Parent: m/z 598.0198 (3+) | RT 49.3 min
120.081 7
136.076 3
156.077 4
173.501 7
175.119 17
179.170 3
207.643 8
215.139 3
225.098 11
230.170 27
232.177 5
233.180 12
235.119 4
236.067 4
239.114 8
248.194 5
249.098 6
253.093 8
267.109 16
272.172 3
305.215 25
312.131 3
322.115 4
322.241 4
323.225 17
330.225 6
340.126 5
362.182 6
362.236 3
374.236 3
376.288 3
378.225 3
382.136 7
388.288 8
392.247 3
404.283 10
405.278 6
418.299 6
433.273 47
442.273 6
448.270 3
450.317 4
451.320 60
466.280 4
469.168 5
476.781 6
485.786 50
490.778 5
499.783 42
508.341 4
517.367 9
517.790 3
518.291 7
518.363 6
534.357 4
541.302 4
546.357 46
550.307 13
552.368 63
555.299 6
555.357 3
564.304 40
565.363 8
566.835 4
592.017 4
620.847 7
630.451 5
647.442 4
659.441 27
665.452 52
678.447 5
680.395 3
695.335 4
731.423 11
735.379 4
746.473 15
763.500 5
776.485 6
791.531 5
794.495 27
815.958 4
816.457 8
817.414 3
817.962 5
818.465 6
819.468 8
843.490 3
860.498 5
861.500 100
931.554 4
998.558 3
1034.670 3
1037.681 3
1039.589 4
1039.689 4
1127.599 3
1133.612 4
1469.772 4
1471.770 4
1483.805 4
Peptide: (tmtpro)-QLLSDHELTK(tmtpro)
Reliability: near certain, 99%
Mods: a TMTpro tag on the N-terminus and a TMTpro tag on K10 | Elemental formula: C67[13C]14H136N16[15N]4O24 | Theoretical neutral mass: 1791.0387 Da | Precursor error: -0.7 ppm | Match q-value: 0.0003 | From protein: DENN domain-containing protein 5A (Dennd5a, G3V7Q0) | Residues: 903-912
Identified fragments:
b(5)	861.500
y(2)	552.368
y(1)	451.320
y(3)	665.452
b(1)	433.273
b(2)	546.357
b(6)++	499.783
b(7)++	564.304
y(4)	794.495
b(3)	659.441
whole tag	305.215
internal HE	267.109
b(4)	746.473
internal DH-CO	225.098
internal HE-CO	239.114
internal DH	253.093
b(8)++	620.847
internal DHE	382.136
y(4)-H2O	776.485
a(1)	405.278
a(2)	518.363
b(7)-H2O++	555.299
internal HE-H2O	249.098
b(6)-H2O++	490.778
internal SDHE	469.168
internal SDH	340.126
y(5)	931.554
y(7)	1133.612
internal SDH-H2O	322.115
y(5)++	466.280
y(2)-H2O	534.357
parent-H2O+++	592.017
y(3)-H2O	647.442
b(5)-H2O	843.490
b(6)	998.558
internal LT	215.139
y(9)++	680.395
b(7)	1127.599

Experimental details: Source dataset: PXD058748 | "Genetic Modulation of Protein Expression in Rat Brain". The sample derives from Rattus norvegicus. Conditions of this sample: material: whole brain. The digest was prepared with trypsin. Fragmentation by HCD; spectra measured on Orbitrap Fusion.